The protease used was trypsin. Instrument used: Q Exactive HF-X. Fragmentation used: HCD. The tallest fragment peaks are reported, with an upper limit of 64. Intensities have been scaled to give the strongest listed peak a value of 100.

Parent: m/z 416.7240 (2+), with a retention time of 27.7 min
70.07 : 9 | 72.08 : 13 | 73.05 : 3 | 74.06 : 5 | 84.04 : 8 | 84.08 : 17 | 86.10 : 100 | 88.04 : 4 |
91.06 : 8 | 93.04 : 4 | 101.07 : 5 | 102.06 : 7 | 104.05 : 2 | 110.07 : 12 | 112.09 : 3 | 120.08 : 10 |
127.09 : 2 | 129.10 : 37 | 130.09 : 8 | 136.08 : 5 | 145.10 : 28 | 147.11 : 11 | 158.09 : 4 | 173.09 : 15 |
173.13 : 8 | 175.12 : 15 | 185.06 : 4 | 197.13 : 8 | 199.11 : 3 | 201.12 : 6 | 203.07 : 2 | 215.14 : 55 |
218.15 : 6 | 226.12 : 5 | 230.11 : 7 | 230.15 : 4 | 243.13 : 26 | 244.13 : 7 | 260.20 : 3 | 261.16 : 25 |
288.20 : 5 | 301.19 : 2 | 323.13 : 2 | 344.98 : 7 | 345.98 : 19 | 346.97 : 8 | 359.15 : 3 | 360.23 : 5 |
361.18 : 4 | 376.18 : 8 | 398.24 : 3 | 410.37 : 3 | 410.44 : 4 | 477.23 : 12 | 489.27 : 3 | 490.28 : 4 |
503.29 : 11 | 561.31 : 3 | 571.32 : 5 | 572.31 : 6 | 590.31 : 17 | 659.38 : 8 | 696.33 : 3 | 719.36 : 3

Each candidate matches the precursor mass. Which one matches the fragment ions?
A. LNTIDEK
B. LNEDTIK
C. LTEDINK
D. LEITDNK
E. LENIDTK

Option D. A count of matched b and y ions gives 2 for A, 3 for B, 5 for C, 7 for D and 4 for E.

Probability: 0.99
Ion assignments: 74.06 [imm(T)], 84.04 [imm(E-H2O)], 84.08 [imm(K-NH3)], 86.10 [imm(L/I)], 88.04 [imm(D)], 102.06 [imm(E)], 129.10 [y1-H2O], 130.09 [y1-NH3], 147.11 [y1], 215.14 [a2], 230.11 [y4-H2O++], 243.13 [b2], 244.13 [y2-NH3], 261.16 [y2], 359.15 [y3-NH3], 376.18 [y3], 477.23 [y4], 590.31 [y5], 719.36 [y6]